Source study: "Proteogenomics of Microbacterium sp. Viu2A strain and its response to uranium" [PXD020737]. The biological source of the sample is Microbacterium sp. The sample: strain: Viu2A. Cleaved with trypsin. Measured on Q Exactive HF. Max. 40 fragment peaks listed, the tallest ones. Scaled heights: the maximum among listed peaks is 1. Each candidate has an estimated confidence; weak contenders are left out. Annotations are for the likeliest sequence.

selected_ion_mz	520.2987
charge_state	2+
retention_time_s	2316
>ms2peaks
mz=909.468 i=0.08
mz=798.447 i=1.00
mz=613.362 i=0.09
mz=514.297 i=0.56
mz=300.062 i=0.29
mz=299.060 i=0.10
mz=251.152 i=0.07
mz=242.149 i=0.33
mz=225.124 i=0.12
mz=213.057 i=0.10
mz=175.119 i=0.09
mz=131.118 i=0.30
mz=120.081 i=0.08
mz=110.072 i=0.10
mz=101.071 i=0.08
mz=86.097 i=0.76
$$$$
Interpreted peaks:
175.119,y1
514.297,y4
613.362,y5
798.447,y7
242.149,b2
225.124,b2-NH3
86.097,L/I immonium
101.071,Q immonium
Leading candidate: LQGQVPLER [very strong]
Modified residues: none | Chemical formula: C45H78N14O14 | Monoisotopic mass: 1038.5822 Da | Share of listed intensity explained: 73% | Cleavages seen: 4 of 8 | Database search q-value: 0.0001